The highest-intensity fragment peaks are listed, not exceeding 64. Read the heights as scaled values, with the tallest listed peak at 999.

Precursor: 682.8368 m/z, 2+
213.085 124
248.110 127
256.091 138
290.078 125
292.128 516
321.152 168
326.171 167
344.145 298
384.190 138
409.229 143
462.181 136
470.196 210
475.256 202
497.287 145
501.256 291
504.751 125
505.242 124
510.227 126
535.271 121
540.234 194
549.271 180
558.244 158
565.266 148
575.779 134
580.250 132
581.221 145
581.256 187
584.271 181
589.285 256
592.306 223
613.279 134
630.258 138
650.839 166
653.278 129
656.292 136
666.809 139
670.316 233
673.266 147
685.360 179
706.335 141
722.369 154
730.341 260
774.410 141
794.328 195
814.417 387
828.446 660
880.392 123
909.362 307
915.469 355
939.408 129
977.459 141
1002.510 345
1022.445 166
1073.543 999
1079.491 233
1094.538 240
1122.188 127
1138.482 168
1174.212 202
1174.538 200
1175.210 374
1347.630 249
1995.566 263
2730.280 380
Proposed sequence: YQASSPDEGALVK (probable, 90%)
Mass error: -2.1 ppm | Explained intensity: 23% | Backbone bonds with an ion: 4 of 12 | Source protein: Phospholipid-transporting ATPase C887.12 (SPBC887.12, O94296) | Organism: Schizosaccharomyces pombe | Order taken from the database: Y1-Q2, P6-K13
Marked peaks:
292.13 b_2
592.31 y_12-H2O 2+
828.45 y_8
915.47 y_9
1002.51 y_10
1073.54 y_11

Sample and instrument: The biological source of the sample is Schizosaccharomyces pombe 927. The sample: material: mitochondria; extract: anti-cMyc immunoprecipitate. The proteins were cleaved with trypsin. Spectra were acquired on timsTOF Pro.